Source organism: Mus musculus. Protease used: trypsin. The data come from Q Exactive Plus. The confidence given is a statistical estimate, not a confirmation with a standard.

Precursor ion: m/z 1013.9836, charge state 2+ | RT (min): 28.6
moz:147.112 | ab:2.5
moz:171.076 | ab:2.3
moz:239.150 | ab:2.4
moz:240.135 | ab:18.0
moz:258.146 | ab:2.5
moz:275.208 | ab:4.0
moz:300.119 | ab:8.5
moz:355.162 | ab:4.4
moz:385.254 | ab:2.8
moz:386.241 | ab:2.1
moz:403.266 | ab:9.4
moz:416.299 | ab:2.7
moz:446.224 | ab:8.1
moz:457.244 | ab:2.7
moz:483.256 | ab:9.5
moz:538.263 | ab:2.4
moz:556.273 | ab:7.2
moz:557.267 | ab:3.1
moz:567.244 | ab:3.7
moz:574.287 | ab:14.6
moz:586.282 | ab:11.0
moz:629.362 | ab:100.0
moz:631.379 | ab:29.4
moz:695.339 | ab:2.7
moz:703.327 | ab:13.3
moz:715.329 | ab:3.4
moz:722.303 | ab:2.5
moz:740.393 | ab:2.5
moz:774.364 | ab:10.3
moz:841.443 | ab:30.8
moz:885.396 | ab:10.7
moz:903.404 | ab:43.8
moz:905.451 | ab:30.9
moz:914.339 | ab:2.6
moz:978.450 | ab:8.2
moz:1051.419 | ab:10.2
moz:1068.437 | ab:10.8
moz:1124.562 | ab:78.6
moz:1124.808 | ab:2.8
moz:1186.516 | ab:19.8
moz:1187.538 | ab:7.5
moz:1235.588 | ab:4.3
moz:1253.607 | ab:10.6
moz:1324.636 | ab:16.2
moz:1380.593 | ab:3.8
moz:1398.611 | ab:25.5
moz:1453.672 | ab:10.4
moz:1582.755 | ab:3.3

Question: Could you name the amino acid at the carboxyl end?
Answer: That is lysine (K).

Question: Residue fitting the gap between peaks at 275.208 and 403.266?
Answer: Gap: 128.058 | Match: glutamine (Q) | Residue mass: 128.059

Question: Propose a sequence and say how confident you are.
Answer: STEKQEAEPGEPDPEQKK
Probability: 99%

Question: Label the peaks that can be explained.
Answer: {"629.362": "y5", "1124.562": "y10", "903.404": "b8", "841.443": "y7", "1398.611": "b13", "1186.516": "b11", "240.135": "internal-EK-H2O", "1324.636": "y12", "574.287": "b5", "703.327": "b6", "885.396": "b8-H2O", "1253.607": "y11", "1453.672": "y13", "774.364": "b7", "483.256": "internal-PEQK", "403.266": "y3", "300.119": "b3-H2O", "446.224": "b4", "556.273": "b5-H2O", "355.162": "internal-PEQ", "1235.588": "y11-H2O", "275.208": "y2", "1380.593": "b13-H2O", "567.244": "internal-PDPEQ", "385.254": "y3-H2O", "695.339": "internal-PDPEQK", "457.244": "internal-KQEA", "147.112": "y1", "258.146": "internal-EK", "171.076": "b2-H2O", "386.241": "y3-NH3"}